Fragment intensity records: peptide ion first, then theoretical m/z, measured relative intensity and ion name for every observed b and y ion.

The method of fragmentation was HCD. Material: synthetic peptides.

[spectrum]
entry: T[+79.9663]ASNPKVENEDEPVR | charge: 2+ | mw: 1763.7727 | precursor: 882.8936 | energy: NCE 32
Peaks
[656.33,100%] [y11^2] [1086.51,70%] [y9] [1311.65,68%] [y11] [987.44,66%] [y8] [500.28,60%] [y4]
[713.35,44%] [y12^2] [371.24,32%] [y3] [792.39,27%] [y14^2] [858.40,25%] [y7] [756.87,16%] [y13^2]
[1214.60,14%] [y10] [615.31,12%] [y5] [175.12,11%] [y1] [607.80,9%] [y10^2] [1425.70,8%] [y12]
[744.35,6%] [y6]

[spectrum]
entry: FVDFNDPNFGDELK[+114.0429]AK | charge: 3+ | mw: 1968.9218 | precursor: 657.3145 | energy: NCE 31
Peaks
[874.46,100%] [y7] [616.82,60%] [y10^2] [1232.63,38%] [y10] [247.14,33%] [b2] [738.31,32%] [b6]
[460.29,31%] [y3] [817.44,31%] [y6] [1021.53,31%] [y8] [362.17,28%] [b3] [218.15,27%] [y2]
[147.11,22%] [y1] [573.37,19%] [y4] [702.41,19%] [y5] [949.41,15%] [b8] [1135.57,10%] [y9]
[862.40,9%] [y14^2] [804.89,8%] [y13^2] [509.24,6%] [b4] [623.28,5%] [b5]

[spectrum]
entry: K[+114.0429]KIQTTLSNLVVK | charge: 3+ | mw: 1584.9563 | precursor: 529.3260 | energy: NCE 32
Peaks
[659.41,100%] [y6] [772.49,66%] [y7] [873.54,27%] [y8] [246.18,21%] [y2] [147.11,16%] [y1]
[974.59,16%] [y9] [572.38,15%] [y5] [612.38,11%] [b4] [345.25,10%] [y3] [814.48,9%] [b6]
[713.43,8%] [b5] [357.22,7%] [b5^2] [371.24,7%] [b2] [458.33,7%] [y4] [484.32,6%] [b3]
[621.36,6%] [b10^2] [1215.73,5%] [y11] [386.75,4%] [y7^2] [672.42,4%] [y12^2] [306.70,3%] [b4^2]
[407.74,3%] [b6^2] [564.82,3%] [b9^2] [1102.65,3%] [y10] [330.21,2%] [y6^2] [464.28,2%] [b7^2]
[1128.64,2%] [b9] [173.13,1%] [y3^2] [507.80,1%] [b8^2] [927.56,1%] [b7]

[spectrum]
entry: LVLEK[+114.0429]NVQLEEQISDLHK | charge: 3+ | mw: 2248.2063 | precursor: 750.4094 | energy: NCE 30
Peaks
[213.16,100%] [b2] [599.31,76%] [y5] [1019.03,61%] [y16^2] [969.50,48%] [y8] [1098.54,45%] [y9]
[712.40,44%] [y6] [1211.63,32%] [y10] [284.17,30%] [y2] [840.46,30%] [y7] [897.97,28%] [y14^2]
[962.49,24%] [y15^2] [397.26,23%] [y3] [1339.69,16%] [y11] [147.11,14%] [y1] [1068.57,14%] [y17^2]
[512.28,13%] [y4] [697.42,13%] [b5] [910.54,13%] [b7] [1038.59,12%] [b8] [326.24,10%] [b3]
[811.47,9%] [b6] [606.32,8%] [y10^2] [1438.75,8%] [y12] [455.29,7%] [b4] [549.77,6%] [y9^2]
[1552.80,6%] [y13] [719.88,5%] [y12^2] [769.41,5%] [b12^2] [420.73,3%] [y7^2]

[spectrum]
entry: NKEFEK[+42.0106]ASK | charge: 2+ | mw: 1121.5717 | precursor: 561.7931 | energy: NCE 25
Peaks
[880.44,100%] [y7] [751.40,47%] [y6] [504.77,29%] [y8^2] [243.15,27%] [b2] [372.19,22%] [b3]
[475.29,13%] [y4] [147.11,12%] [y1] [234.14,10%] [y2] [519.26,10%] [b4] [604.33,10%] [y5]
[889.44,7%] [b7] [976.47,7%] [b8] [648.30,5%] [b5] [305.18,3%] [y3]

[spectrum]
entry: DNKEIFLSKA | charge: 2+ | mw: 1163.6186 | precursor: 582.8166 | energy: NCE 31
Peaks
[525.30,100%] [y9^2] [305.18,94%] [y3] [807.46,84%] [y7] [218.15,69%] [y2] [565.33,69%] [y5]
[468.28,62%] [y8^2] [678.42,56%] [y6] [487.21,50%] [b4] [600.30,44%] [b5] [747.37,41%] [b6]
[860.45,38%] [b7] [947.48,38%] [b8] [418.27,34%] [y4] [230.08,25%] [b2] [935.56,25%] [y8]
[358.17,16%] [b3]

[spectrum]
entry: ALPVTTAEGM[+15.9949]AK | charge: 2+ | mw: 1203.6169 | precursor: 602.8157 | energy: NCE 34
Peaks
[824.38,100%] [y8] [723.33,27%] [y7] [510.76,23%] [y10^2] [923.45,21%] [y9] [622.29,20%] [y6]
[1020.50,16%] [y10] [422.21,15%] [y4] [551.25,14%] [y5] [185.13,8%] [b2] [282.18,5%] [b3]
[147.11,3%] [y1] [218.15,3%] [y2] [365.19,3%] [y3]

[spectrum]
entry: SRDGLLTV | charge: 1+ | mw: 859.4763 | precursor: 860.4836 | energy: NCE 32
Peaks
[359.17,100%] [b3] [743.40,47%] [b7] [244.14,42%] [b2] [642.36,39%] [b6] [529.27,27%] [b5]
[219.13,16%] [y2] [773.45,11%] [y7] [332.22,10%] [y3] [416.19,8%] [b4]

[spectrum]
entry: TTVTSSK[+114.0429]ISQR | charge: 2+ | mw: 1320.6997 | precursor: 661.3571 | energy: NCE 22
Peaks
[560.31,100%] [y9^2] [1020.54,99%] [y8] [919.50,71%] [y7] [390.21,60%] [y3] [832.46,48%] [y6]
[932.50,38%] [b8] [503.29,37%] [y4] [510.78,36%] [y8^2] [403.22,28%] [b4] [1119.61,25%] [y9]
[203.10,24%] [b2] [745.43,23%] [y5] [819.42,18%] [b7] [175.12,16%] [y1] [610.83,16%] [y10^2]
[302.17,14%] [b3] [303.18,14%] [y2] [1147.60,13%] [b10] [1019.54,10%] [b9] [460.25,5%] [y7^2]
[490.25,4%] [b5] [577.28,2%] [b6]

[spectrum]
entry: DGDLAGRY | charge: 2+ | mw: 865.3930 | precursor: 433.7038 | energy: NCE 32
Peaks
[466.24,100%] [y4] [288.08,48%] [b3] [395.20,45%] [y3] [579.32,41%] [y5] [173.06,29%] [b2]
[694.35,14%] [y6] [182.08,9%] [y1] [338.18,2%] [y2] [401.17,2%] [b4] [751.37,2%] [y7]
[290.17,1%] [y5^2]